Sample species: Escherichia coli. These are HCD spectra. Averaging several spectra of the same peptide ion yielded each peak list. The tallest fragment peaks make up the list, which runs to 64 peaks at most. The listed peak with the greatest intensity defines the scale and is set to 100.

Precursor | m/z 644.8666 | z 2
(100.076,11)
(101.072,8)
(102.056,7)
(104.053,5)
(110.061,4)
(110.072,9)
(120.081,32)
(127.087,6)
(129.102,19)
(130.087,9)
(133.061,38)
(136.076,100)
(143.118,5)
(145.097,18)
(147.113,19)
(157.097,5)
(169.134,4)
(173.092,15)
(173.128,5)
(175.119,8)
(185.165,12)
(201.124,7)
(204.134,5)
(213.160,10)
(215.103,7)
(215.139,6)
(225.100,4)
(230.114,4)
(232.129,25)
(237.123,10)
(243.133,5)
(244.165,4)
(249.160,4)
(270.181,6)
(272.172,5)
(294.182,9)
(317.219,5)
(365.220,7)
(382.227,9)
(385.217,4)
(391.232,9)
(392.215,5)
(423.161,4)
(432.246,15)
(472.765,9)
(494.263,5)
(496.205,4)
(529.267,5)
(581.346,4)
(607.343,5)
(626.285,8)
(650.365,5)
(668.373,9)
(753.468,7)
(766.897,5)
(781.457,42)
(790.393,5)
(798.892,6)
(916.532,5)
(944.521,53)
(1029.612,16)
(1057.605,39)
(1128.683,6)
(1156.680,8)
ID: ERVPVSIYLVN (0.99)
Modified residues: none | Chemical formula: C59H97N15O17 | Protein's organism: Escherichia coli
Peak labels:
(100.076,11) [?]
(101.072,8) [?]
(102.056,7) [a1]
(104.053,5) [?]
(110.061,4) [?]
(110.072,9) [?]
(120.081,32) [?]
(127.087,6) [?]
(129.102,19) [?]
(130.087,9) [?]
(133.061,38) [y1]
(136.076,100) [immonium Y]
(143.118,5) [?]
(145.097,18) [?]
(147.113,19) [?]
(157.097,5) [?]
(169.134,4) [?]
(173.092,15) [?]
(173.128,5) [internal-SI-CO]
(175.119,8) [?]
(185.165,12) [internal-LV-CO]
(201.124,7) [internal-SI]
(204.134,5) [?]
(213.160,10) [internal-LV]
(215.103,7) [y2-NH3]
(215.139,6) [?]
(225.100,4) [?]
(230.114,4) [?]
(232.129,25) [y2]
(237.123,10) [?]
(243.133,5) [?]
(244.165,4) [?]
(249.160,4) [?]
(270.181,6) [?]
(272.172,5) [?]
(294.182,9) [?]
(317.219,5) [?]
(365.220,7) [?]
(382.227,9) [b7-H2O++]
(385.217,4) [b3]
(391.232,9) [b7++]
(392.215,5) [?]
(423.161,4) [?]
(432.246,15) [?]
(472.765,9) [b8++]
(494.263,5) [?]
(496.205,4) [?]
(529.267,5) [?]
(581.346,4) [b5]
(607.343,5) [?]
(626.285,8) [?]
(650.365,5) [b6-H2O]
(668.373,9) [b6]
(753.468,7) [a7]
(766.897,5) [?]
(781.457,42) [b7]
(790.393,5) [?]
(798.892,6) [?]
(916.532,5) [a8]
(944.521,53) [b8]
(1029.612,16) [a9]
(1057.605,39) [b9]
(1128.683,6) [a10]
(1156.680,8) [b10]